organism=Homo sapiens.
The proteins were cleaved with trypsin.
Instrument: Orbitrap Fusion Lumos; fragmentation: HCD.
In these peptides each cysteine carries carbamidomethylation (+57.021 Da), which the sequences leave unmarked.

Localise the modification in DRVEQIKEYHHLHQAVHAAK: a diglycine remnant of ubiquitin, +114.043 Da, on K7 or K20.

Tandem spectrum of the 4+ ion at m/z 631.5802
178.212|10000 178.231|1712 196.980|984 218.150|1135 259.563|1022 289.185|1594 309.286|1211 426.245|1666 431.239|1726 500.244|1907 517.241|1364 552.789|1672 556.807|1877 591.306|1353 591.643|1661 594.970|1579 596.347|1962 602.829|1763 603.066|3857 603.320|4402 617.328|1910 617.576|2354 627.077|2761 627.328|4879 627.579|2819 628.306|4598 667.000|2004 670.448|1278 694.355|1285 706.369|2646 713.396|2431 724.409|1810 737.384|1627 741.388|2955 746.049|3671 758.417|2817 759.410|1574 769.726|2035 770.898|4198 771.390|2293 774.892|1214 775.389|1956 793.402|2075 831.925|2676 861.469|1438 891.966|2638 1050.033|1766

K7 carries the modification: DRVEQIK(+114.04)EYHHLHQAVHAAK. Checked against y12++ at 706.369, y13++ at 770.898 and b12++ at 831.925: K7 fits, no fit for K20.

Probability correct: 99%
Peak annotations: {"627.328": "parent-NH3++++", "628.306": "b5+", "770.898": "y13++", "741.388": "b6+", "627.579": "parent-NH3++++ M+1", "627.077": "parent-H2O++++", "831.925": "b12++", "706.369": "y12++", "891.966": "y14++", "713.396": "a6+", "667.000": "b15+++", "596.347": "y6+", "775.389": "b11++", "500.244": "b4+", "724.409": "y7+", "431.239": "y8++", "426.245": "y4+", "289.185": "y3+", "594.970": "y14+++", "861.469": "y8+", "218.150": "y2+"}